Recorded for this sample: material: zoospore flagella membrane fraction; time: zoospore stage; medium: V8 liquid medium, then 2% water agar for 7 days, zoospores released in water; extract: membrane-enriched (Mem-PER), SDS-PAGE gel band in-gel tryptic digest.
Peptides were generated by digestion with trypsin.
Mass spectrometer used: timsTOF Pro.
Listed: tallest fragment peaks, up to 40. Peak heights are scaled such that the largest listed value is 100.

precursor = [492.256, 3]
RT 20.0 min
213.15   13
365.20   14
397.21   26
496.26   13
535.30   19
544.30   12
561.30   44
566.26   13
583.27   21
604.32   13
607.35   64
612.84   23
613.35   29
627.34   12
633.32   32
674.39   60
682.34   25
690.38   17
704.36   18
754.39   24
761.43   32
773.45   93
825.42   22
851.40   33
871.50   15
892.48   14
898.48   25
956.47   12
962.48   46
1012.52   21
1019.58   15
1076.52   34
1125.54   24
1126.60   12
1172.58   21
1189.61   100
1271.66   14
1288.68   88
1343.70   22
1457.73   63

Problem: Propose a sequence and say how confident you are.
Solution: WVLNHAM(ox)PIYSK - 99%

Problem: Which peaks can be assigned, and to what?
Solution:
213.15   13 [n/a]
365.20   14 [n/a]
397.21   26 [y3]
496.26   13 [b4-NH3]
535.30   19 [n/a]
544.30   12 [n/a]
561.30   44 [n/a]
566.26   13 [n/a]
583.27   21 [n/a]
604.32   13 [n/a]
607.35   64 [y5]
612.84   23 [n/a]
613.35   29 [n/a]
627.34   12 [n/a]
633.32   32 [b5-NH3]
674.39   60 [n/a]
682.34   25 [n/a]
690.38   17 [y6-CH4SO]
704.36   18 [b6-NH3]
754.39   24 [y6]
761.43   32 [y7-CH4SO]
773.45   93 [n/a]
825.42   22 [y7]
851.40   33 [b7-NH3]
871.50   15 [n/a]
892.48   14 [n/a]
898.48   25 [y8-CH4SO]
956.47   12 [n/a]
962.48   46 [y8]
1012.52   21 [y9-CH4SO]
1019.58   15 [n/a]
1076.52   34 [y9]
1125.54   24 [n/a]
1126.60   12 [n/a]
1172.58   21 [y10-NH3]
1189.61   100 [y10]
1271.66   14 [y11-NH3]
1288.68   88 [y11]
1343.70   22 [n/a]
1457.73   63 [n/a]